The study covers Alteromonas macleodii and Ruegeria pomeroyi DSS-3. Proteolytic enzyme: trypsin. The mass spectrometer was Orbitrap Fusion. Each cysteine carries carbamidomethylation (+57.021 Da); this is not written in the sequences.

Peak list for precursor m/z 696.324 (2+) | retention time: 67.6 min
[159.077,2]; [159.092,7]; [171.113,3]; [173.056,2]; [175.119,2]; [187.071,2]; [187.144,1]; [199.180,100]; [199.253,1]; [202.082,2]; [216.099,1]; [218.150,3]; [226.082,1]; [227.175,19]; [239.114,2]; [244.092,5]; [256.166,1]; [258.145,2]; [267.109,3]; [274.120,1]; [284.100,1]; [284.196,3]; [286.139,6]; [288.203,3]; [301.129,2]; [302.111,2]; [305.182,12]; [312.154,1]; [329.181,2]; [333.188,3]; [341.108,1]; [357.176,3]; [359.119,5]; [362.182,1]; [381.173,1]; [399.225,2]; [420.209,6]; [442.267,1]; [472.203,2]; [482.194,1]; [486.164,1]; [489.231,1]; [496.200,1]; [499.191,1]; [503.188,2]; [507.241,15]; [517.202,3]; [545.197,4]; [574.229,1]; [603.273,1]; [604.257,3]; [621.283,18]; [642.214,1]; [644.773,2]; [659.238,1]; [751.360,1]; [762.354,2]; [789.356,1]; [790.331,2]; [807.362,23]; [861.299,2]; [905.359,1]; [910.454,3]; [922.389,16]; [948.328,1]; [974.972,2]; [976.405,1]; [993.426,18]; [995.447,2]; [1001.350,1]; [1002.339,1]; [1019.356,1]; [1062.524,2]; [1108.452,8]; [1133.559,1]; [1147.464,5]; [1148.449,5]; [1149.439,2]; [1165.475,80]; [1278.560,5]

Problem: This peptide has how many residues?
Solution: Peptide length = 13 residues.

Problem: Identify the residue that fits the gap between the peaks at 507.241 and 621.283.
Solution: The gap equals 114.042 and corresponds to asparagine (N), which has a residue mass of 114.043.

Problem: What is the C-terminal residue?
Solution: Lysine, K.

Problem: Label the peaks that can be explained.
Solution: y2 +AK at 218.150, y3 +S at 305.182, y4 +D at 420.209, y5 +S at 507.241, y6 +N at 621.283, y7 +W at 807.362, y8 +D at 922.389, y9 +A at 993.426, y10 +D at 1108.452, y11 +G at 1165.475, y12 +I at 1278.560, b2 +LI at 227.175, b3 +G at 284.196, b4 +D at 399.225, y5-H2O at 489.231, y6-H2O at 603.273, y6-NH3 at 604.257, y7-H2O at 789.356, y7-NH3 at 790.331, y8-NH3 at 905.359, y9-NH3 at 976.405, y11-H2O at 1147.464, y11-NH3 at 1148.449, a2 at 199.180, int. SA at 159.077, int. IG at 171.113, int. GD at 173.056, int. DA at 187.071, int. NS at 202.082, int. GDA at 244.092, int. DW-CO at 274.120, int. IGD at 286.139, int. WN at 301.129, int. DW at 302.111, int. IGDA at 357.176, int. GDAD at 359.119, int. DWNS at 503.188, W immonium at 159.092

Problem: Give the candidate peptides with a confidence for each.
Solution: LIGDADWNSDSAK, 0.99

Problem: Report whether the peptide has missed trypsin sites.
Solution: No missed sites.

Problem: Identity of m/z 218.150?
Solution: m/z: 218.150 | Ion: y2 | Description: the last 2 residues (AK), charge 1+